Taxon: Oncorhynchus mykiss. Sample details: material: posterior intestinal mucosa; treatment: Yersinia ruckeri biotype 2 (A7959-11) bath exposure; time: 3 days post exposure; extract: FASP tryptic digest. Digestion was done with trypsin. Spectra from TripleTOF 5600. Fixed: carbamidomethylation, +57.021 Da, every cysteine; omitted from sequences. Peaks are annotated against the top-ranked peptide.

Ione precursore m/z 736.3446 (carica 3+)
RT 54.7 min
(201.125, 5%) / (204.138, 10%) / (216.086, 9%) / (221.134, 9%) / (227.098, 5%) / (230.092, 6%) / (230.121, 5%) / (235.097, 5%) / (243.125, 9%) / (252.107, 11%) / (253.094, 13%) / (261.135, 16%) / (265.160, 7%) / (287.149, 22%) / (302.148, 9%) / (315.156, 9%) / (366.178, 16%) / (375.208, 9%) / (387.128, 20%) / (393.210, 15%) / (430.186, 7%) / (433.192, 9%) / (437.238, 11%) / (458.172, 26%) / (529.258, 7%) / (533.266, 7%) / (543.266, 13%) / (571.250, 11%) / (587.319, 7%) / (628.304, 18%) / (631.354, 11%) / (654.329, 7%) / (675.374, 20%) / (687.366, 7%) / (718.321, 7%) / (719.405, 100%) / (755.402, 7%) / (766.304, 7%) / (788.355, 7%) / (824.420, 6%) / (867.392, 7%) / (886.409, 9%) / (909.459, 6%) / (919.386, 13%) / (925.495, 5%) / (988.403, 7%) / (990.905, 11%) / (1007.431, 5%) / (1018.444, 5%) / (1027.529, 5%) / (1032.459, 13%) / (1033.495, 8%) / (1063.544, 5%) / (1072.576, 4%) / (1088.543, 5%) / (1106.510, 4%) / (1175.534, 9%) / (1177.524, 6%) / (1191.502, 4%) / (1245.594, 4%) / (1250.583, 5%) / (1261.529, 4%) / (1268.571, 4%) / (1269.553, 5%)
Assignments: {"204.14": "y2", "253.09": "b2", "366.18": "b3", "628.30": "b5", "687.37": "y7", "788.36": "b6", "867.39": "b14²⁺", "919.39": "b7", "925.50": "y9", "1032.46": "b8", "1088.54": "y10"}
Best match: HDIYVCMISYTHNVAAQGK, 90%
Modified residues: only the fixed ones; Calculated mass: 2206.0299 Da; Explained intensity: 18%; Bond coverage: 11 of 18; Observed mass: 2206.012 Da; Residues whose order the peaks leave open: H1-D2, Y4-V5, T11-H12, N13-V14, A15-Q17, G18-K19